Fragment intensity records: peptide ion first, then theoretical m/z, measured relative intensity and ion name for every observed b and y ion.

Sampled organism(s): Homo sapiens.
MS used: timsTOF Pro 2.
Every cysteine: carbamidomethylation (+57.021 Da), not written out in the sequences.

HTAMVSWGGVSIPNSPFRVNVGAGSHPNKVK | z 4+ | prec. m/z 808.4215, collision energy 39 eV
239.114=189 <b2>
361.719=123 <y6 2+>
374.276=154 <y3>
433.746=75 <y8 2+>
435.700=243 <b8 2+>
441.191=139 <b4>
464.211=174 <b9 2+>
513.745=305 <b10 2+>
540.260=341 <b5>
557.261=287 <b11 2+>
585.372=197 <y5>
604.331=112 <y12 2+>
613.803=163 <b12 2+>
627.292=126 <b6>
662.329=88 <b13 2+>
722.431=165 <y6>
809.463=69 <y7>
811.393=85 <b16 2+>
813.371=334 <b7>
853.976=130 <y16 2+>
866.484=147 <y8>
870.393=88 <b8>
897.492=89 <y17 2+>
927.414=614 <b9>
937.521=123 <y9>
954.514=100 <y18 2+>
994.543=133 <y10>
1003.040=999 <y19 2+>
1012.512=76 <b19 2+>
1026.483=128 <b10>
1059.582=130 <y20 2+>
1093.611=23 <y11>
1103.098=328 <y21 2+>
1113.515=146 <b11>
1119.068=132 <b21 2+>
1152.632=89 <y22 2+>
1181.143=97 <y23 2+>
1209.654=107 <y24 2+>
1211.608=132 <b24 2+>
1226.599=133 <b12>
1255.124=69 <b25 2+>
1323.653=28 <b13>
1346.209=78 <y26 2+>

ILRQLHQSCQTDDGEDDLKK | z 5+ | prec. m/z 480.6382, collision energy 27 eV
275.208=673 <y2>
381.243=552 <b6 2+>
388.292=491 <y3>
402.709=999 <y7 2+>
445.272=221 <b7 2+>
488.788=971 <b8 2+>
503.319=215 <y4>
511.335=215 <b4>
517.735=701 <y9 2+>
568.259=524 <y10 2+>
568.803=364 <b9 2+>
618.346=403 <y5>
624.419=403 <b5>
740.870=784 <b12 2+>
747.388=281 <y6>
761.478=601 <b6>
804.410=607 <y7>
889.537=270 <b7>
919.437=298 <y8>

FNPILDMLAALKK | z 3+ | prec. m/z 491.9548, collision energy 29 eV
275.208=486 <y2>
322.229=349 <y6 2+>
388.292=874 <y3>
459.329=363 <y4>
530.366=999 <y5>
643.450=279 <y6>
664.376=284 <b12 2+>
700.366=562 <b6>
831.407=240 <b7>
1015.528=123 <b9>
1086.565=172 <b10>

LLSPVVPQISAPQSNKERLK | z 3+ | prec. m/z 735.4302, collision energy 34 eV
314.207=341 <b3>
510.329=569 <b5>
550.315=434 <y9 2+>
609.397=202 <b6>
685.891=371 <y12 2+>
749.920=417 <y13 2+>
798.447=999 <y14 2+>
847.981=358 <y15 2+>
897.515=384 <y16 2+>
946.042=451 <y17 2+>
989.558=649 <y18 2+>
1029.589=143 <b19 2+>
1046.100=337 <y19 2+>
1099.622=76 <y9>
1170.659=325 <y10>

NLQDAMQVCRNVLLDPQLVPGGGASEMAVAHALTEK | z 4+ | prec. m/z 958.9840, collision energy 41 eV
228.134=40 <b2>
356.193=3 <b3>
377.203=24 <y3>
434.748=46 <y8 2+>
490.287=29 <y4>
535.787=57 <y10 2+>
561.324=34 <y5>
600.308=59 <y11 2+>
643.824=42 <y12 2+>
698.383=25 <y6>
707.853=29 <y14 2+>
715.337=22 <b12 2+>
736.364=33 <y15 2+>
764.875=11 <y16 2+>
769.420=40 <y7>
801.356=25 <b7>
813.401=999 <y17 2+>
828.421=26 <b14 2+>
862.935=64 <y18 2+>
868.489=24 <y8>
919.477=53 <y19 2+>
939.526=53 <y9>
983.507=22 <y20 2+>
1032.033=63 <y21 2+>
1070.566=18 <y10>
1089.547=54 <y22 2+>
1146.089=54 <y23 2+>
1199.609=35 <y11>
1202.631=50 <y24 2+>
1252.165=37 <y25 2+>
1274.144=29 <b24 2+>
1286.641=3 <y12>
1309.186=59 <y26 2+>
1625.795=22 <y17>

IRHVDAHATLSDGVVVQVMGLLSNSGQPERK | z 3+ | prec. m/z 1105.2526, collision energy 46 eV
529.309=999 <y4>
621.347=728 <b5>
714.389=618 <y6>
736.884=813 <b14 2+>
801.421=271 <y7>
835.952=313 <b16 2+>
1002.496=390 <y9>
1043.547=728 <b20 2+>
1115.580=906 <y10>
1207.639=770 <y23 2+>
1416.726=550 <y13>
1670.897=76 <b16>

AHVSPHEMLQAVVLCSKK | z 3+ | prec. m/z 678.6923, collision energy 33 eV
395.204=605 <b4>
445.203=999 <b8 2+>
501.745=659 <b9 2+>
522.270=469 <y4>
565.774=883 <b10 2+>
601.293=639 <b11 2+>
635.354=639 <y5>
650.827=557 <b12 2+>
771.910=530 <y13 2+>
820.437=591 <y14 2+>
833.491=374 <y7>
836.919=489 <b15 2+>
863.953=550 <y15 2+>
889.398=659 <b8>
904.528=605 <y8>
913.487=754 <y16 2+>
1002.483=537 <b9>
1032.587=503 <y9>